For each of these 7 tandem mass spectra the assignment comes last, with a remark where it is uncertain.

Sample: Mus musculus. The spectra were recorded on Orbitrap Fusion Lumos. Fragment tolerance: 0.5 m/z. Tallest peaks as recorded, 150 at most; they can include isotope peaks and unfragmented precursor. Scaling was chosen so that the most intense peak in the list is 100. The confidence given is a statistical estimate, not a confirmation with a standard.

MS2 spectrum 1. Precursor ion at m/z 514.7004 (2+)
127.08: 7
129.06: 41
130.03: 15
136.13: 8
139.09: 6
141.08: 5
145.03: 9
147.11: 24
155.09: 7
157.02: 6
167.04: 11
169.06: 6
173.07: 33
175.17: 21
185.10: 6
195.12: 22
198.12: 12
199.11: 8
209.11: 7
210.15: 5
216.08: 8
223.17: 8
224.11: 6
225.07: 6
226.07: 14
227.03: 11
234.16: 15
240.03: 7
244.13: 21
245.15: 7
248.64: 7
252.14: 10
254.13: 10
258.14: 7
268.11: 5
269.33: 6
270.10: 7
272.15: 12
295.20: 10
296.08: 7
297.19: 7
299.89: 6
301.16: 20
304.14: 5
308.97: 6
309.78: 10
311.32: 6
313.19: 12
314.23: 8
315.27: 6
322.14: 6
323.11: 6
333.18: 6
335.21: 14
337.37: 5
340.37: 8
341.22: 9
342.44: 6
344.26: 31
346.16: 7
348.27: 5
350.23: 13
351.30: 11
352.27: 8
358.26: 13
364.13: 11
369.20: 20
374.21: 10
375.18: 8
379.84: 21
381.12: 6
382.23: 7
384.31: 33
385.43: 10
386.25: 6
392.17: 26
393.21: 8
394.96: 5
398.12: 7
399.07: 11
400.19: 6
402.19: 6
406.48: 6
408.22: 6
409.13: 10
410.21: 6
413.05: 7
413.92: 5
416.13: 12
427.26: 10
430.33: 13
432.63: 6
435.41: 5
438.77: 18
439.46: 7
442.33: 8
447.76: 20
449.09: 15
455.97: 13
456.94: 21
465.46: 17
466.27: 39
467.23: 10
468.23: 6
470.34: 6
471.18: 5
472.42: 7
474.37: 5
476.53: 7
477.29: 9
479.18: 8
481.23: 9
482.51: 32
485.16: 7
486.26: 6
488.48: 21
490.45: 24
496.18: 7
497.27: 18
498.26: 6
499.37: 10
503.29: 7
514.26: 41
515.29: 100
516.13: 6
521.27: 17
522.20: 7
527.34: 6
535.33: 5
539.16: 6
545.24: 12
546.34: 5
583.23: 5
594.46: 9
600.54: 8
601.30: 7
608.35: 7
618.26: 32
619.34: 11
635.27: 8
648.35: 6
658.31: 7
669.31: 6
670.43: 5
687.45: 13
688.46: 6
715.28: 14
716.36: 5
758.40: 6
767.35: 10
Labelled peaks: y1 +K (147.11) | y2 +S (234.16) | y3 +T (335.21) | y4 +G (392.17) | y5 +E (521.27) | y6 +P (618.26) | b2 +DG (173.07) | b3 +A (244.13) | y1-H2O (129.06) | y8-H3PO4 (758.40) | b2-H2O (155.09) | b3-H2O (226.07) | a2 (145.03) | a3 (216.08) | p-H3PO4++ (465.46) | y4 isotope (393.21) | y5 isotope (522.20) | y6 isotope (619.34)
Best candidate: DGAS[Phospho]PEGTSK [secure]

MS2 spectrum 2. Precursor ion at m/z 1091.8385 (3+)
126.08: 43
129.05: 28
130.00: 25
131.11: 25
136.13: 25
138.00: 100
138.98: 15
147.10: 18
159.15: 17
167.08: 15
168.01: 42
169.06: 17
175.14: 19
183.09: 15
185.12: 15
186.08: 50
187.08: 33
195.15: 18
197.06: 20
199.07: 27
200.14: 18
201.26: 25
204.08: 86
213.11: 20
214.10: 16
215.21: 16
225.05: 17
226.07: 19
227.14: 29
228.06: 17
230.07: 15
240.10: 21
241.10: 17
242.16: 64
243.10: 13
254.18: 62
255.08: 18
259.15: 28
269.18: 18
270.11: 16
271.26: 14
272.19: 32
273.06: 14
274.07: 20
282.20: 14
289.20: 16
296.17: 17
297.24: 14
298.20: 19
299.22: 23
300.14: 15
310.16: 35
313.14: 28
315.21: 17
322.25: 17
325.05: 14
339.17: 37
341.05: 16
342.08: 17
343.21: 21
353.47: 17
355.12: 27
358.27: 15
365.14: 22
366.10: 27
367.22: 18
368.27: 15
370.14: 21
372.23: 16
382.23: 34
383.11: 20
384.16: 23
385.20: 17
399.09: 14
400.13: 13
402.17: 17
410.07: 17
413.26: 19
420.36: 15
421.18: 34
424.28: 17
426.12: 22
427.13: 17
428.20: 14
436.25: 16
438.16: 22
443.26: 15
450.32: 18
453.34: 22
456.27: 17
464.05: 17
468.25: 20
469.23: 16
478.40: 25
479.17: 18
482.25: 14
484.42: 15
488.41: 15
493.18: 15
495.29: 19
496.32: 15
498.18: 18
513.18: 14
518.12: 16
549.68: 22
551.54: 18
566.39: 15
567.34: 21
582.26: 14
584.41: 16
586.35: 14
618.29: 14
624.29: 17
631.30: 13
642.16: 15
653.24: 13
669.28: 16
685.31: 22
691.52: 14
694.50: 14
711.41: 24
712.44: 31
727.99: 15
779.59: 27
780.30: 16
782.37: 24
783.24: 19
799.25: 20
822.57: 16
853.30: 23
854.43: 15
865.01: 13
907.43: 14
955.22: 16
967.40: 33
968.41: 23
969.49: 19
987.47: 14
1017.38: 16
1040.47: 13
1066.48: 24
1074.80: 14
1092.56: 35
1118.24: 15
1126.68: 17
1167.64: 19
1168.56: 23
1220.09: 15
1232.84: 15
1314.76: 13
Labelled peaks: y1 +K (147.10) | y2 +Y (310.16) | y3 +Q (438.16) | y4 +E (567.34) | y5 +G (624.29) | y7 +AS (782.37) | y8 +A (853.30) | y9 +N (967.40) | y10 +V (1066.48) | y11 +T (1167.64) | y12 +F (1314.76) | b2 +GT (159.15) | b3 +L (272.19) | b5 +QL (513.18) | b8 +AGA (712.44) | b3-H2O (254.18) | b4-H2O (382.23) | b6 or y11++ (584.41) | y6 or b15-H3PO4++ (711.41) | Imm-Y (136.13) | y8 isotope (854.43) | y9 isotope (968.41)
Best candidate: GTLQLAGAVIS[Phospho]PSDEDSHTFTVNAASGEQYK [uncertain]; alternatively GTLQLAGAVISPSDEDS[Phospho]HTFTVNAASGEQYK [outside chance]; alternatively GTLQLAGAVISPSDEDSHT[Phospho]FTVNAASGEQYK [outside chance]; alternatively GTLQLAGAVISPS[Phospho]DEDSHTFTVNAASGEQYK [outside chance]
The peaks do not settle the modification site.

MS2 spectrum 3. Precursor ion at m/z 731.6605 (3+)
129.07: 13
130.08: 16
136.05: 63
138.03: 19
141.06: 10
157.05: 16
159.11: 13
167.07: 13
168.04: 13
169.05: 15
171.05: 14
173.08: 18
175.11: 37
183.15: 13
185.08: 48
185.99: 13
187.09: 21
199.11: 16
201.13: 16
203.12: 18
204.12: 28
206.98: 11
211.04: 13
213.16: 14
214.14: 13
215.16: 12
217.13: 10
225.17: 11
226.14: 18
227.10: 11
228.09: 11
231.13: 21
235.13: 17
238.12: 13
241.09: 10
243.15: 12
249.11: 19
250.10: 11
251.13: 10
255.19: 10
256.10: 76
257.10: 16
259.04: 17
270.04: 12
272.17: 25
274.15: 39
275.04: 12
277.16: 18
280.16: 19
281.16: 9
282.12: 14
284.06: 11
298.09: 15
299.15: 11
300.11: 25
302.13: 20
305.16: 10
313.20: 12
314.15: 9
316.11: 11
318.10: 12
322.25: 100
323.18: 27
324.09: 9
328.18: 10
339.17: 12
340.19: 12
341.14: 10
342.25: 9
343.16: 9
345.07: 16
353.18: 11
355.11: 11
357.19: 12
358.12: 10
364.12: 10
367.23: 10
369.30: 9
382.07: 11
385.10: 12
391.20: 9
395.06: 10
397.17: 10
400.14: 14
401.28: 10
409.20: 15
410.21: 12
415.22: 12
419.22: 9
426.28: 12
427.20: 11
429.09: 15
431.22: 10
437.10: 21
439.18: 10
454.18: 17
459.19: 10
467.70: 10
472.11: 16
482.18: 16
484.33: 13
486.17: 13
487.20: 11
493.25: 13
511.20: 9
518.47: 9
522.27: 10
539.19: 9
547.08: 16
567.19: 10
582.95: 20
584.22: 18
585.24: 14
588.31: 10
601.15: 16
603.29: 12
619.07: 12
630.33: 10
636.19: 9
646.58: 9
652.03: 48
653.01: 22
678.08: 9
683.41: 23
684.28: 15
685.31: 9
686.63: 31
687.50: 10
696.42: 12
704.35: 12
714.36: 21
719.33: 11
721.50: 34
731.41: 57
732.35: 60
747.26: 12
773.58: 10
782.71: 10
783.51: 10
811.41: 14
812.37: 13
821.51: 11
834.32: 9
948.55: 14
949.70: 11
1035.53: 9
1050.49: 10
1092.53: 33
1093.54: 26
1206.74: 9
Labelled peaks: y1 +R (175.11) | y2 +F (322.25) | y4 +FD (584.22) | y5 +V (683.41) | y6 +Q (811.41) | y7 +H (948.55) | y8 +S (1035.53) | y9 +G (1092.53) | y10++ +L (603.29) | y11++ +P (652.03) | b2 +DS (203.12) | b3 +A (274.15) | y12-H3PO4++ (686.63) | b2-H2O (185.08) | b3-H2O (256.10) | y3-H2O or b4-H2O (419.22) | b4 or y3 (437.10) | Imm-Y (136.05) | y9 isotope (1093.54)
Best candidate: DSAYISSS[Phospho]PLGSHQVFDFR [favoured]; alternatively DSAYIS[Phospho]SSPLGSHQVFDFR [outside chance]; alternatively DSAYISS[Phospho]SPLGSHQVFDFR [outside chance]
The peaks do not settle the modification site.

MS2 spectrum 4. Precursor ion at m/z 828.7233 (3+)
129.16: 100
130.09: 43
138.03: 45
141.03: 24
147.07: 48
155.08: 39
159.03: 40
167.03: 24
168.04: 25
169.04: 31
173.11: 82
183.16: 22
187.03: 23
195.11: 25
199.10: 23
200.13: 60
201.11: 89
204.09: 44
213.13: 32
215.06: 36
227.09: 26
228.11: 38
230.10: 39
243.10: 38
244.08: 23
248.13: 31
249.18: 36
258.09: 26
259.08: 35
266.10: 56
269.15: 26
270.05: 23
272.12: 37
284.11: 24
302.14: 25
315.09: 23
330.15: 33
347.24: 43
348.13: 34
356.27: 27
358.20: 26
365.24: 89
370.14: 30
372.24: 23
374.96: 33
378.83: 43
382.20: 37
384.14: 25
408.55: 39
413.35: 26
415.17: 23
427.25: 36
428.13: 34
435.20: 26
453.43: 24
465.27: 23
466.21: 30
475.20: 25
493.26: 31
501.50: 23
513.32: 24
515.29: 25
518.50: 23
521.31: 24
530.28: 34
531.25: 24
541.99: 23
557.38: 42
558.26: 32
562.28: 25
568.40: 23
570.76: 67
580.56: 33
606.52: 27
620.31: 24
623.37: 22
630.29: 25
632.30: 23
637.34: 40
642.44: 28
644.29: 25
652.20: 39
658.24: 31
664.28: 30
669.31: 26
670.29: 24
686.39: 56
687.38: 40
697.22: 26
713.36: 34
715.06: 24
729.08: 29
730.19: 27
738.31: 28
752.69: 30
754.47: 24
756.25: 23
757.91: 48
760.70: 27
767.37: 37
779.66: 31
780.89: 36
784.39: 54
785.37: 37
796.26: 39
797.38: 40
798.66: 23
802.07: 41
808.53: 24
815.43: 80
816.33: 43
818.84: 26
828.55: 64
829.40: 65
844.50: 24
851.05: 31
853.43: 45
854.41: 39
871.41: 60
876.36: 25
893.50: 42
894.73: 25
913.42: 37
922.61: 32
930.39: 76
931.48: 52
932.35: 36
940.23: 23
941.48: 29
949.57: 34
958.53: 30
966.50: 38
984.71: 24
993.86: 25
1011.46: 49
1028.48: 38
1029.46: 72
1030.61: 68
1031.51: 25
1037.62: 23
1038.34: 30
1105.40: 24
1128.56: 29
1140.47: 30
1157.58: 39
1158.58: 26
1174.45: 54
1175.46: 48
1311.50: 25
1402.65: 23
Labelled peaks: y1 +K (147.07) | y8 (913.42) | y9 +D (1028.48) | b2 +NL (228.11) | b3 +H (365.24) | b3++ (183.16) | b4 +Q (493.26) | b6 +SG (637.34) | b8 +FS (871.41) | b11 +LSG (1128.56) | b14++ +TQV (729.08) | y1-H2O (129.16) | y5-H3PO4 (530.28) | y7-H3PO4 (686.39) | y8-H3PO4 (815.43) | b5-H2O (562.28) | b6-NH3 (620.31) | a2 (200.13) | a4 (465.27) | y7 or b7 (784.39) | y16++ or b16++ (851.05) | p-H3PO4+++ (796.26) | y8-H3PO4 isotope (816.33)
Best candidate: NLHQSGFSLSGTQVDEGVRS[Phospho]ASK [uncertain]; alternatively NLHQSGFSLSGTQVDEGVRSAS[Phospho]K [outside chance]
The peaks do not settle the modification site.

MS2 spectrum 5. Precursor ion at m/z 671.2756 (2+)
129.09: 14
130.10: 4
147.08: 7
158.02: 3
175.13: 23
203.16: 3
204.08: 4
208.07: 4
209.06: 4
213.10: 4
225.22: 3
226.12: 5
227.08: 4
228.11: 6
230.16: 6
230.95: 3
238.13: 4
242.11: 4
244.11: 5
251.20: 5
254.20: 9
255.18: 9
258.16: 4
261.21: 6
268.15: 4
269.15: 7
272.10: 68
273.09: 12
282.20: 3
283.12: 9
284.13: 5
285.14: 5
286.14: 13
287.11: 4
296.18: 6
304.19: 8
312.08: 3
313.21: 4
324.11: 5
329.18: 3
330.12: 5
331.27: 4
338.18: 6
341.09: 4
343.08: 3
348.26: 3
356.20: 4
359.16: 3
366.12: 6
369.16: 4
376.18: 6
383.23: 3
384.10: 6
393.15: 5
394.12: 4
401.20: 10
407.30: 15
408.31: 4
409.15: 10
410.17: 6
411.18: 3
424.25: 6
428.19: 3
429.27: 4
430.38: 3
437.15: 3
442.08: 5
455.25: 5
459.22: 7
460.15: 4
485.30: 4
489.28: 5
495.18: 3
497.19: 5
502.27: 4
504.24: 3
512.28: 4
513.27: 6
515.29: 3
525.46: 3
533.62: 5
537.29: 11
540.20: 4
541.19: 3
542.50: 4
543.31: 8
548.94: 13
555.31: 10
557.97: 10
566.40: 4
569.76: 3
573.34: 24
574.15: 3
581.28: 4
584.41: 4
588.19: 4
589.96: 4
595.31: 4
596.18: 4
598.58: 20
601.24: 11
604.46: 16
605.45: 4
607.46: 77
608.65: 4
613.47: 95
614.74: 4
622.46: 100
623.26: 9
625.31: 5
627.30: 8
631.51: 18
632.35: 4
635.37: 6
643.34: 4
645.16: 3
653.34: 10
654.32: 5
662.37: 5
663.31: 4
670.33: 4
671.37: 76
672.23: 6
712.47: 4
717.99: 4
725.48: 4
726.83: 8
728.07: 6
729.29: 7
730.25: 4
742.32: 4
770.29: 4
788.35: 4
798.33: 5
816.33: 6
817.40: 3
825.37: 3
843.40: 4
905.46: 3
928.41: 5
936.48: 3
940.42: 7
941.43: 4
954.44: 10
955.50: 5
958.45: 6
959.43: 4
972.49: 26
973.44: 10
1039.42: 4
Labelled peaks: y1 +R (175.13) | y2 +P (272.10) | y5 +SSS[Phospho] (613.47) | b2 +ER (286.14) | b3 +D (401.20) | b5 +AE (601.24) | b6 +Q (729.29) | b7 +S (816.33) | y2-H2O (254.20) | y3-H3PO4 (341.09) | y4-H3PO4 (428.19) | y5-H3PO4 (515.29) | y6-H3PO4 (643.34) | y8-H3PO4 (843.40) | y9-H3PO4 (958.45) | y9-NH3 (1039.42) | y10-H3PO4++ (557.97) | b2-H2O (268.15) | b2-NH3 (269.15) | b3-H2O (383.23) | b3-NH3 (384.10) | b4-NH3 (455.25) | b7-H2O (798.33) | b9-H3PO4 (972.49) | p-H3PO4++ (622.46) | b6 isotope (730.25) | b7 isotope (817.40) | y9-H3PO4 isotope (959.43) | b9-H3PO4 isotope (973.44)
Best candidate: ERDAEQSSS[Phospho]PR [probable]

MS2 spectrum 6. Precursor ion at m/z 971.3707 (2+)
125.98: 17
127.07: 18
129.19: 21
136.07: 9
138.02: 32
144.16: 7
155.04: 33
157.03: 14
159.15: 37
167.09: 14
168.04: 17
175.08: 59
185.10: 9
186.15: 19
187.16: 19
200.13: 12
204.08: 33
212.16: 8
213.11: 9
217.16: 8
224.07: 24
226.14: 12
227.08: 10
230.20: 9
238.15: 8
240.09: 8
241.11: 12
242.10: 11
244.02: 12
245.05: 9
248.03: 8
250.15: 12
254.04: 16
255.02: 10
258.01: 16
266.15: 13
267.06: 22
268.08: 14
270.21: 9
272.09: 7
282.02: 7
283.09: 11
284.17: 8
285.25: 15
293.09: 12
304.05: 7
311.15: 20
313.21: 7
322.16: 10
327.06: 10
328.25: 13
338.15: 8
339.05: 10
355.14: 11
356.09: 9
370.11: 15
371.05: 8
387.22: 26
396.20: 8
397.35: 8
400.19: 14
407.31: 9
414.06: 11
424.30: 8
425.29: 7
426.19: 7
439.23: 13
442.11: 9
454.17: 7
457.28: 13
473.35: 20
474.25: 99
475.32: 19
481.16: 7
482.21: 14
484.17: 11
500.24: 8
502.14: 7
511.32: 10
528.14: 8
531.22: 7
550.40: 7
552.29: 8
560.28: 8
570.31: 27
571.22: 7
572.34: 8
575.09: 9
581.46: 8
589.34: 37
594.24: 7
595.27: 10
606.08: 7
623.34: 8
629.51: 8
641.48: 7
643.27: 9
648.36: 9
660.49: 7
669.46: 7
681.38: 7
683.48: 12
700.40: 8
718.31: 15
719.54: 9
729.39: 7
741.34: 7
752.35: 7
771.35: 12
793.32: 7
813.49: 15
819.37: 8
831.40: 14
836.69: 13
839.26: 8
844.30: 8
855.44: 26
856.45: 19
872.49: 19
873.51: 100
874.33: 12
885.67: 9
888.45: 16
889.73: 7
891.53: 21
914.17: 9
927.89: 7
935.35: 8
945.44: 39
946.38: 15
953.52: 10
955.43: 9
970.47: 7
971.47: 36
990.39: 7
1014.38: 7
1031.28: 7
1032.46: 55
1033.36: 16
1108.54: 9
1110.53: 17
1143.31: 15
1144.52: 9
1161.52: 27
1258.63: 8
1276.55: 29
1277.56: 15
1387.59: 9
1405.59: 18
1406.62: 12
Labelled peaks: y1 +R (175.08) | y3 +PD (387.22) | y4 +S (474.25) | y5 +D (589.34) | y6 +E (718.31) | y7 +L (831.40) | y8 +G (888.45) | y9 +G (945.44) | y9++ (473.35) | y10 +S (1032.46) | y11 +E (1161.52) | y11++ (581.46) | y12 +D (1276.55) | y13 +E (1405.59) | b2 +GP (155.04) | b3 +S[Phospho] (322.16) | y2-H2O (272.09) | y6-H2O (700.40) | y10-H2O (1014.38) | y13-H2O (1387.59) | b3-H3PO4 (224.07) | b3-H2O (304.05) | b4-H3PO4 (311.15) | b5-H3PO4 (439.23) | a2 (127.07) | y4 isotope (475.32) | y9 isotope (946.38) | y10 isotope (1033.36) | y12 isotope (1277.56) | y13 isotope (1406.62)
Best candidate: GPS[Phospho]SQEDESGGLEDSPDR [uncertain]; alternatively GPSS[Phospho]QEDESGGLEDSPDR [uncertain]
The peaks do not settle the modification site.

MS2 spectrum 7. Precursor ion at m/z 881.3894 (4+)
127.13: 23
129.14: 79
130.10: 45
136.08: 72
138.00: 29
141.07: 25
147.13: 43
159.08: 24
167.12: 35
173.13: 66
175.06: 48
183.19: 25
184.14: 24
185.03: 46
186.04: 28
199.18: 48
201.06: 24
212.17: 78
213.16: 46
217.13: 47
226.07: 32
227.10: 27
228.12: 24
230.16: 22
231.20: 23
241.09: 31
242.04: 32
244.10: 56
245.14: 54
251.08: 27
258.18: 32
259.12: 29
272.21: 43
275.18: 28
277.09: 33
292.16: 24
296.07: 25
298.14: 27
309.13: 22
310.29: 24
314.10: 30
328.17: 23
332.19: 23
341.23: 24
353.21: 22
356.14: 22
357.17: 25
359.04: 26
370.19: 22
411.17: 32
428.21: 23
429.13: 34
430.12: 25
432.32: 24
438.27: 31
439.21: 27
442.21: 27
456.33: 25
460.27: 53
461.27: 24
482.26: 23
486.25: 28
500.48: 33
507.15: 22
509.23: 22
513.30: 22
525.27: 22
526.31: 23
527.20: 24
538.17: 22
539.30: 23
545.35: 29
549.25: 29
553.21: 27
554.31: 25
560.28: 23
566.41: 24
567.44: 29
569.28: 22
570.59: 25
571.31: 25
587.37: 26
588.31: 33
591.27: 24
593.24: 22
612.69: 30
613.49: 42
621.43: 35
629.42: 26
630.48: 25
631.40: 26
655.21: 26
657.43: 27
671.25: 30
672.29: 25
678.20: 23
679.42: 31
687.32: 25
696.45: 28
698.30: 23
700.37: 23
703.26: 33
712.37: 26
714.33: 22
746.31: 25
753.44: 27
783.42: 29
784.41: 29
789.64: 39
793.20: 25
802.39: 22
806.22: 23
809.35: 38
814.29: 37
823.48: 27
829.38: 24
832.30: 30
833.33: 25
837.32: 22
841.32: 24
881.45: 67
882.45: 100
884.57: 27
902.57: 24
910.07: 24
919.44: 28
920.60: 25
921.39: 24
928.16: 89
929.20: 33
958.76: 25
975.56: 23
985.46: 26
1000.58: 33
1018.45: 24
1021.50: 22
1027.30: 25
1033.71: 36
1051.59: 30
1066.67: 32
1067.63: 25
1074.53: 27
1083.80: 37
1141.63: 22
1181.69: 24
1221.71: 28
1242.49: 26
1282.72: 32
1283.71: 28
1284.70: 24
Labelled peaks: y1 +K (147.13) | y2 +K (275.18) | y3 +Y (438.27) | y4 +E (567.44) | y5 +E (696.45) | y6 +L (809.35) | y8 +QE (1066.67) | y9 +D (1181.69) | y10 +T (1282.72) | y15++ (928.16) | y17++ +PN (1033.71) | b2 +GD (173.13) | b3 +A (244.10) | b4 +D (359.04) | b5 +T (460.27) | b6 +K (588.31) | b7 +D (703.26) | b8 +E (832.30) | b11++ +S[Phospho]EE (629.42) | b18++ (1000.58) | y1-H2O (129.14) | b4-H2O (341.23) | Imm-Y (136.08) | y8 isotope (1067.63) | y10 isotope (1283.71)
Best candidate: GDADTKDES[Phospho]EETVPNPFSQLTDQELEEYKK [uncertain]; alternatively GDADTKDESEET[Phospho]VPNPFSQLTDQELEEYKK [uncertain]
The peaks do not settle the modification site.